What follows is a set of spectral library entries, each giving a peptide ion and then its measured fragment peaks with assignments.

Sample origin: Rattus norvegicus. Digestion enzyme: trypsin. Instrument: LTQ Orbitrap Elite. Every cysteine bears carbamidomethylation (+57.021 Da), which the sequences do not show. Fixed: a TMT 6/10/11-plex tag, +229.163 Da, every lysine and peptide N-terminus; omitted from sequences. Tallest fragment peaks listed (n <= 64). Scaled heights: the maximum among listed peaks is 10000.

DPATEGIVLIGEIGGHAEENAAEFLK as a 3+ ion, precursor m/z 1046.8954
picco 110.07 int. 7002 = immonium H
picco 120.08 int. 925 = immonium F
picco 167.09 int. 1000 = internal GH-CO
picco 175.12 int. 997
picco 195.09 int. 974 = internal GH
picco 209.10 int. 1052 = internal HA
picco 230.17 int. 7134 = whole tag
picco 252.11 int. 1188 = internal GGH
picco 273.21 int. 2272
picco 300.16 int. 1145 = internal EGI
picco 323.15 int. 1361 = internal GGHA
picco 345.20 int. 9990 = b1
picco 376.27 int. 7461 = y1
picco 400.70 int. 2208
picco 457.24 int. 3879
picco 489.36 int. 3594 = y2
picco 506.78 int. 5610
picco 513.29 int. 1866 = b3
picco 563.32 int. 2255
picco 581.23 int. 1351
picco 614.33 int. 1760 = b4
picco 636.43 int. 4236 = y3
picco 668.36 int. 1034
picco 743.38 int. 1387 = b5
picco 744.39 int. 2688 = y11(2+)
picco 765.47 int. 3450 = y4
picco 800.40 int. 8574 = b6
picco 801.41 int. 1299 = y13(2+)
picco 836.51 int. 4814 = y5
picco 850.11 int. 923
picco 857.96 int. 972 = y14(2+)
picco 881.00 int. 1641
picco 885.49 int. 2788 = a7
picco 894.99 int. 1787 = b16(2+)
picco 907.56 int. 2527 = y6
picco 912.49 int. 1478
picco 913.48 int. 10000 = b7
picco 914.50 int. 1528
picco 930.52 int. 1140 = b17(2+)
picco 995.04 int. 1301 = b18(2+)
picco 1012.55 int. 9473 = b8
picco 1021.58 int. 3787 = y7
picco 1040.90 int. 1128 = parent-H2O(3+)
picco 1116.59 int. 925 = b20(2+)
picco 1125.63 int. 6743 = b9
picco 1126.65 int. 1650
picco 1132.64 int. 962
picco 1150.63 int. 2683 = y8
picco 1226.56 int. 928
picco 1238.72 int. 4153 = b10
picco 1239.74 int. 1216
picco 1252.14 int. 1154 = b23(2+)
picco 1279.67 int. 4736 = y9
picco 1295.76 int. 1171 = b11
picco 1350.71 int. 5996 = y10
picco 1351.73 int. 1746
picco 1424.78 int. 2556 = b12
picco 1487.80 int. 1395 = y11
picco 1537.90 int. 1241
picco 1594.92 int. 1471 = b14
picco 1601.81 int. 3601 = y13
picco 1651.91 int. 2040 = b15
picco 1714.94 int. 1151
picco 1900.96 int. 2964 = y16
ID confidence: very high, 99%

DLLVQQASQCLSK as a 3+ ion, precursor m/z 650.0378
picco 101.07 int. 3704 = immonium Q
picco 102.05 int. 1212
picco 110.07 int. 4815
picco 120.08 int. 1707
picco 133.04 int. 967 = immonium C(cam)
picco 136.06 int. 1960
picco 136.08 int. 1995
picco 146.09 int. 658
picco 155.08 int. 517
picco 158.09 int. 536
picco 167.08 int. 887
picco 173.15 int. 691
picco 175.12 int. 2047
picco 175.16 int. 600
picco 176.16 int. 654
picco 198.09 int. 540 = internal SQ-H2O
picco 200.10 int. 531 = internal QA
picco 216.10 int. 1458 = internal SQ
picco 228.13 int. 831 = internal VQ
picco 230.17 int. 7856 = whole tag
picco 239.11 int. 585
picco 240.10 int. 834
picco 246.13 int. 784
picco 248.18 int. 1015
picco 257.12 int. 1271 = internal QQ
picco 269.13 int. 747
picco 285.12 int. 584
picco 330.27 int. 805
picco 343.26 int. 718
picco 345.20 int. 802 = b1
picco 365.69 int. 561
picco 376.28 int. 7209 = y1
picco 380.16 int. 553
picco 390.20 int. 1355
picco 399.75 int. 871
picco 429.72 int. 1418
picco 430.29 int. 670 = a2
picco 433.30 int. 588
picco 458.28 int. 2154 = b2
picco 463.31 int. 7329 = y2
picco 463.78 int. 544
picco 464.28 int. 546
picco 473.33 int. 588
picco 475.29 int. 745
picco 499.30 int. 550
picco 503.29 int. 1810
picco 520.77 int. 895
picco 536.31 int. 1342
picco 558.38 int. 1114 = y3-H2O
picco 571.37 int. 10000 = b3
picco 576.39 int. 3670 = y3
picco 670.43 int. 6990 = b4
picco 687.47 int. 544
picco 717.41 int. 534
picco 736.42 int. 3633 = y4
picco 770.51 int. 528
picco 798.43 int. 521
picco 798.49 int. 3615 = b5
picco 799.51 int. 546
picco 847.47 int. 767
picco 864.48 int. 1061 = y5
picco 926.55 int. 1403 = b6
picco 951.51 int. 1547 = y6
picco 997.60 int. 763
ID confidence: very high, 99%

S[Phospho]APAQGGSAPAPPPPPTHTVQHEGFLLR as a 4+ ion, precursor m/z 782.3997
picco 101.07 int. 1488 = immonium Q
picco 110.07 int. 2585 = immonium H
picco 138.05 int. 3640
picco 141.10 int. 2974 = internal AP-CO
picco 145.05 int. 1577
picco 163.06 int. 1721
picco 167.12 int. 2017 = internal PP-CO
picco 168.07 int. 1414
picco 169.10 int. 4143 = internal AP
picco 175.12 int. 2900 = y1
picco 184.07 int. 1790
picco 195.11 int. 3447 = internal PP
picco 204.09 int. 2191
picco 230.17 int. 5986 = whole tag
picco 248.18 int. 1405
picco 327.16 int. 1324 = internal SAPA
picco 370.23 int. 2688 = b2-H3PO4
picco 376.28 int. 1311
picco 382.68 int. 3088
picco 411.19 int. 3264
picco 439.70 int. 1252
picco 463.31 int. 2183
picco 468.21 int. 2754 = b2
picco 474.21 int. 1677
picco 544.63 int. 1708 = y14(3+)
picco 576.98 int. 1744 = y15(3+)
picco 579.85 int. 1663
picco 605.38 int. 1724 = y5
picco 609.33 int. 1439 = y16(3+)
picco 636.29 int. 5059 = b4
picco 675.39 int. 2220
picco 705.73 int. 4434
picco 712.39 int. 1731
picco 725.41 int. 1390
picco 734.41 int. 4934
picco 743.41 int. 1606
picco 749.04 int. 1251
picco 757.93 int. 5176
picco 758.18 int. 6465
picco 762.44 int. 2539
picco 762.68 int. 2439
picco 764.35 int. 3145 = b5
picco 767.91 int. 2063 = y13(2+)
picco 773.42 int. 1344
picco 785.78 int. 1823
picco 816.43 int. 10000 = y14(2+)
picco 829.98 int. 1362
picco 864.96 int. 9038 = y15(2+)
picco 871.48 int. 1273 = y7
picco 913.49 int. 4932 = y16(2+)
picco 936.02 int. 1316
picco 938.49 int. 1428 = b9-H3PO4
picco 947.42 int. 1802 = b8-H2O
picco 962.01 int. 1920 = y17(2+)
picco 962.52 int. 2554 = y17(2+)+i
picco 999.53 int. 1287 = y8
picco 1018.45 int. 1979 = b9-H2O
picco 1036.46 int. 1525 = b9
picco 1058.09 int. 4351
picco 1188.61 int. 1328
picco 1534.85 int. 1686
picco 1631.86 int. 2076 = y14
picco 1632.91 int. 1659
picco 1728.96 int. 1760
ID confidence: very high, 99%